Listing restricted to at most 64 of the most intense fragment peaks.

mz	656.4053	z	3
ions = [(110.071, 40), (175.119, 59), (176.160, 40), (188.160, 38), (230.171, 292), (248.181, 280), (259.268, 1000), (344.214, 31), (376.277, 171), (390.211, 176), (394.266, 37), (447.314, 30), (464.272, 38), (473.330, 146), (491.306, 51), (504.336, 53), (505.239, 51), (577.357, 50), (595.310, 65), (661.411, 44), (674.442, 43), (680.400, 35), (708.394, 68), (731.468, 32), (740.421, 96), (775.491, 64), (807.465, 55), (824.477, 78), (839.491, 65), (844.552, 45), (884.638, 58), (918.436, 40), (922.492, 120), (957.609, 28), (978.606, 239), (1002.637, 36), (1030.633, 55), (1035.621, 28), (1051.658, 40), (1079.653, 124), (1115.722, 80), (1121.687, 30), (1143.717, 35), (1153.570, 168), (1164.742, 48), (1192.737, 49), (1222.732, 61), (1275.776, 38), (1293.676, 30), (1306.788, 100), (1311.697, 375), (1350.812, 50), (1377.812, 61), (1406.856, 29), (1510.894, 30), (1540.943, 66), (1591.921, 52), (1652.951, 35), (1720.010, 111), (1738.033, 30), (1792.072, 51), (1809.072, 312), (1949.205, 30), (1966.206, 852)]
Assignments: y1 +K[TMT6plex] 376.28, y2 +Q 504.34, y4 +GI 674.44, y5 +T 775.49, b4 978.61, b5 +T 1079.65, b6 +I 1192.74, b8 +TG 1350.81, b7-H2O 1275.78, a5 1051.66, a6 1164.74, tag ion 230.17
What it could be:
1. [TMT6plex]-K[TMT6plex]LYDTITGIQK[TMT6plex] 90%
PTMs: a TMT 6/10/11-plex tag on the N-terminus, a TMT 6/10/11-plex tag on K1 and a TMT 6/10/11-plex tag on K11
Theoretical neutral mass: 1966.2071 Da
Precursor error: -6.6 ppm
Cleavages seen: 7 of 10
Source protein: Branched-chain-amino-acid aminotransferase 2 (ilvK, P39576)
Taxon: Bacillus subtilis
Measured neutral mass: 1966.194 Da

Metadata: Source species: Bacillus subtilis PY79. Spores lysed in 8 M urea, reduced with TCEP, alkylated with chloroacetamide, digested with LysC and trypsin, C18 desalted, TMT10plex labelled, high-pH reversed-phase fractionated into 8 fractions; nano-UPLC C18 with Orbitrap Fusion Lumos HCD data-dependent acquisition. Sample details: strain: PY79; material: mature spores; extract: high pH reversed-phase peptide fraction; fraction: 7. The digesting enzyme was trypsin.